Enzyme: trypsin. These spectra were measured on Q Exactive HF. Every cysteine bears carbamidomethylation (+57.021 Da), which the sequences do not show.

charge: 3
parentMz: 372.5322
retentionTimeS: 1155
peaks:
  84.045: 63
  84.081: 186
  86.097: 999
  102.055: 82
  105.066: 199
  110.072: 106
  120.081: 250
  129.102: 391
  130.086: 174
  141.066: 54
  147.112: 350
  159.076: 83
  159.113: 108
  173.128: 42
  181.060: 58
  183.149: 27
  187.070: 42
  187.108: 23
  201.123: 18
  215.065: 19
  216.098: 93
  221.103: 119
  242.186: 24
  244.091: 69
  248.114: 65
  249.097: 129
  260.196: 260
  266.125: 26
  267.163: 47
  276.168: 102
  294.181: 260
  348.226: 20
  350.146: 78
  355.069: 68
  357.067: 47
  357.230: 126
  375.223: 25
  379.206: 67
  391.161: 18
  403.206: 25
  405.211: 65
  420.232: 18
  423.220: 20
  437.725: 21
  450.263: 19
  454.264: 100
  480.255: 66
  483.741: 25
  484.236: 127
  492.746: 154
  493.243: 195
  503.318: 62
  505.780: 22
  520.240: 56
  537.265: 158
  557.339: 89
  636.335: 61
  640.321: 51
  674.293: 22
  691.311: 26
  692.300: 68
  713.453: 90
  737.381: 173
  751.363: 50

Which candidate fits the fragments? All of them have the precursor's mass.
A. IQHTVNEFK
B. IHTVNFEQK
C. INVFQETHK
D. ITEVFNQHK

Candidate A, IQHTVNEFK. How many b and y ions match? 9 for A, 1 for B, 1 for C and 1 for D.

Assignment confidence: almost certain
Fragment annotation: imm E-H2O 84.045, imm K-NH3 84.081, imm L/I 86.097, imm E 102.055, imm H 110.072, imm F 120.081, y1-H2O 129.102, y1-NH3 130.086, y1 147.112, internal TV-CO 173.128, internal TV 201.123, internal NE-CO 216.098, internal NE 244.091, internal QH 266.125, y2-H2O 276.168, y2 294.181, b3 379.206, internal NEF 391.161, y3-H2O 405.211, y3 423.220, y7++ 437.725, b4 480.255, y8-H2O++ 492.746, y8-NH3++ 493.243, y4-NH3 520.240, y4 537.265, y5 636.335, y6 737.381